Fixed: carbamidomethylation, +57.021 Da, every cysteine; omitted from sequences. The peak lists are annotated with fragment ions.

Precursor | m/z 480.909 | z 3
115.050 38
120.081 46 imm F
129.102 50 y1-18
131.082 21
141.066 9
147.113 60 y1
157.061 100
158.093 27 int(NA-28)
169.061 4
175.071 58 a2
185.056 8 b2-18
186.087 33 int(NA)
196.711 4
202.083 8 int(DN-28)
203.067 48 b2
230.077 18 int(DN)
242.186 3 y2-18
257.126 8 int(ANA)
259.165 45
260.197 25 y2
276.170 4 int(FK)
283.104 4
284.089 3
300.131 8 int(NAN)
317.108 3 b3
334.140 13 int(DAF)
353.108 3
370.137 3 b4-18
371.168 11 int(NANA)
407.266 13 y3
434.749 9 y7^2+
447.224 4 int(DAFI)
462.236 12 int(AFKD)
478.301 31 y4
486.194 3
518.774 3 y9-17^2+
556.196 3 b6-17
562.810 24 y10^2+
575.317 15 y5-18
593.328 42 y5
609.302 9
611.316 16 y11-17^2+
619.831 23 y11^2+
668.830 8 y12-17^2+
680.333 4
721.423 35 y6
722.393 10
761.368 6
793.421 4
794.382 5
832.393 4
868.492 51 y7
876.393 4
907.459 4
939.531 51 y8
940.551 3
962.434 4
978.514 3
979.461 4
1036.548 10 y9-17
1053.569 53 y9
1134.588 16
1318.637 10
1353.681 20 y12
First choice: SDNANAFKDAFIK 99%
Modified residues: none
Order taken from the database: none

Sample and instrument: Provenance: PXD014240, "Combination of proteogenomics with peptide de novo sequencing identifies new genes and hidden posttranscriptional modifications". Species sampled: Sordaria macrospora. Conditions of this sample: strain: R19027 (wild type); genotype: wild type; genome: PRJNA391581; material: mycelium; time: 7 days; medium: BMM liquid medium; method: trypsin digestion, pH 8. The proteins underwent trypsin digestion.